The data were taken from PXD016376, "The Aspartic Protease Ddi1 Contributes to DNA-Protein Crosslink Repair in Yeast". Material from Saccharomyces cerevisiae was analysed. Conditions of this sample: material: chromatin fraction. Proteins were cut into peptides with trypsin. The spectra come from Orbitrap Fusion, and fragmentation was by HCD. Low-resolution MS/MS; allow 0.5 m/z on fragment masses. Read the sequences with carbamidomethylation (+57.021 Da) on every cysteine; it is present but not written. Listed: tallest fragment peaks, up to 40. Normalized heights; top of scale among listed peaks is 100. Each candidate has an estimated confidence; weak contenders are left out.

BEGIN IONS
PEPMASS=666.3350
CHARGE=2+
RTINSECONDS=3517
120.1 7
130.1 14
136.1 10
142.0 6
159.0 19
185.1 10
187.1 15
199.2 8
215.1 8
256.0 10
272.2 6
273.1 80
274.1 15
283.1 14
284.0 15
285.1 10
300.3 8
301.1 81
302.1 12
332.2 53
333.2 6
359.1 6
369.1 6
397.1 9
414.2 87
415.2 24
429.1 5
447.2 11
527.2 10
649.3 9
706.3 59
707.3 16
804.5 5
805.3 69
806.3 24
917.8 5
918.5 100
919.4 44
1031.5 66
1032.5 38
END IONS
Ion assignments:
120.1,imm(F)
159.0,imm(W)
185.1,y1
273.1,a2
283.1,b2-18
284.0,b2-17
301.1,b2
332.2,y2
397.1,b3-17
414.2,b3
415.2,b3 iso1
429.1,y3-18
447.2,y3
527.2,b4
649.3,y5
706.3,y6
707.3,y6 iso1
805.3,y7
806.3,y7 iso1
918.5,y8
919.4,y8 iso1
1031.5,y9
1032.5,y9 iso1
Top hit: NWIIVGSDDFR(+10) - near certain
Mods: a heavy SILAC label on R11
Molecular formula: C54[13C]6H88N12[15N]4O18
Cleavages seen: 8 of 10
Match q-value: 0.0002
Source protein: Coatomer subunit beta' (SEC27, P41811)
Observed mass: 1330.655 Da
Residues whose order the peaks leave open: N1-W2, S7-D8